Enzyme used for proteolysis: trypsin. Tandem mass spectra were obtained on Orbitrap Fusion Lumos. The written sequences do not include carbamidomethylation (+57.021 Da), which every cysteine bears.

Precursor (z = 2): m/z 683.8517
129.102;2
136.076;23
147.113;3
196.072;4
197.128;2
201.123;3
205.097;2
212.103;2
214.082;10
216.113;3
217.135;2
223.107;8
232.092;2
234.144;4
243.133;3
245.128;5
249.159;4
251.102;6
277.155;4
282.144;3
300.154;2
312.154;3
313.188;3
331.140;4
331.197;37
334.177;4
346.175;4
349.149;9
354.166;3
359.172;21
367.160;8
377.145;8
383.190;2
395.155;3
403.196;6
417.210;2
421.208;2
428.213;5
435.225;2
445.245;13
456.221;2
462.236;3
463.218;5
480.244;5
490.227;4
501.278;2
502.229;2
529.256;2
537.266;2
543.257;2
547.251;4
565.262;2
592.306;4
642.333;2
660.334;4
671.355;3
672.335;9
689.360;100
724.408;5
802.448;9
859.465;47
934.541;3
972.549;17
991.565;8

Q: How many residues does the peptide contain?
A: The peptide has 13 residues.

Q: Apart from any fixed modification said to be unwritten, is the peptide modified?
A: No modifications to list.

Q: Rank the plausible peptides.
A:
1) GSSYLGIPFNPSK - 99%

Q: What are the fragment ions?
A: y6 689.360, y8 859.465, y3 331.197, imm. Y 136.076, internal PFN 359.172, y9 972.549, b3-H2O 214.082, y7 802.448, y6-NH3 672.335, a4 367.160, b4-H2O 377.145, internal SY-CO 223.107, internal SY 251.102, internal PF 245.128, y4-NH3 428.213, internal YL-CO 249.159, b5-H2O 490.227, internal YLG 334.177, b6-H2O 547.251, y2 234.144, internal YL 277.155, y5 592.306, b7-H2O 660.334, y6-H2O 671.355, y1 147.113, y3-H2O 313.188, b4 395.155, b6 565.262, internal PF-CO 217.135, y1-H2O 129.102, b3 232.092, internal PFNP 456.221, a6 537.266, internal PFNPS 543.257, internal NP 212.103, internal SYLG 421.208

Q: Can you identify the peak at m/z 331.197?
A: The peak at m/z 331.197 belongs to y3, i.e. the last 3 residues (PSK), charge 1+.

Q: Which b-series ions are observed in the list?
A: b3, b4 and b6.

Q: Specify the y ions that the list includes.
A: y1, y2, y3, y5, y6, y7, y8 and y9.